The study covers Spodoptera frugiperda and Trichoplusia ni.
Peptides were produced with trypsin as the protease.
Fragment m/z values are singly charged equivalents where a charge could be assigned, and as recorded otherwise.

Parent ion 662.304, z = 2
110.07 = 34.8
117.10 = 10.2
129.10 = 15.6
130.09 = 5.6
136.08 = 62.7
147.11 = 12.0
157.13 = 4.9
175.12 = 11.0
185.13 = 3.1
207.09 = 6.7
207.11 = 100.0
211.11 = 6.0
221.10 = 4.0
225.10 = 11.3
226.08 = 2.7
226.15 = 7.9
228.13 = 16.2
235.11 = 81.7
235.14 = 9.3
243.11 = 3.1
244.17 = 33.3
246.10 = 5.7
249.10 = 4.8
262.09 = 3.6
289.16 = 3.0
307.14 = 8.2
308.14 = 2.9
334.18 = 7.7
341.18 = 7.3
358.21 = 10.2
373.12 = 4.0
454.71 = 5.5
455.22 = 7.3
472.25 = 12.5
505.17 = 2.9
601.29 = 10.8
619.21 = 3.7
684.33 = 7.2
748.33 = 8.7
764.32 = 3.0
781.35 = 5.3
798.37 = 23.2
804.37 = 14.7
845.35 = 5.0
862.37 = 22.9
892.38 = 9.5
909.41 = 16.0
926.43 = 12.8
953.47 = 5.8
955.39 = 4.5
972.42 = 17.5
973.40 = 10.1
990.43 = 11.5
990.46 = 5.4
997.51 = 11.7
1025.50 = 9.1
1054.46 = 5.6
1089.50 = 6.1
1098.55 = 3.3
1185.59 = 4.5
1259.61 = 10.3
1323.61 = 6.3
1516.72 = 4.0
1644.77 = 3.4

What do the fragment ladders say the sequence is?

The precursor at m/z 662.304, charge 2+, has a neutral mass of 1322.593 Da.

y ions read from the C-terminal end; the starting point is water plus a proton (19.018):
y1 147.11: +128.09 = K
y2 244.17: +97.06 = P
y3 358.21: +114.04 = N
y4 472.25: +114.04 = N
y5 601.29: +129.04 = E
y6 748.33: +147.04 = M(+15.99)
y7 862.37: +114.04 = N
y8 990.43: +128.06 = Q
y9 1089.50: +99.07 = V
The whole peptide (MH+) lies 234.10 above the last y ion, matching a gap consistent with A + Y, or F + S, or H + P

From a start of one proton (1.007), the b ions read from the N-terminal end:
b2 235.11: +234.10 = a gap consistent with A + Y, or F + S, or H + P
b3 334.18: +99.07 = V

These steps get as far as [234.10 Da]VQNM(+15.99)ENNPK, leaving the gaps open.

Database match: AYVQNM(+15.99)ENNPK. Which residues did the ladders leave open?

234.10 Da is AY, whose residues add up to 234.100.
Its calculated mass is 1322.593 Da, and the precursor gives 1322.593.

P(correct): 0.99
Labelled peaks:
129.10: y(1)-18
130.09: y(1)-17
136.08: imm(Y)
147.11: y(1)
207.11: a(2)
226.15: y(2)-18
228.13: internal VQ
235.11: b(2)
243.11: internal QN
244.17: y(2)
262.09: internal NM(+15.99)
334.18: b(3)
341.18: y(3)-17
358.21: y(3)
472.25: y(4)
505.17: internal NM(+15.99)EN
601.29: y(5)
684.33: y(6)-64
748.33: y(6)
798.37: y(7)-64
845.35: y(7)-17
862.37: y(7)
926.43: y(8)-64
972.42: y(8)-18
973.40: y(8)-17
990.43: y(8)
1025.50: y(9)-64
1089.50: y(9)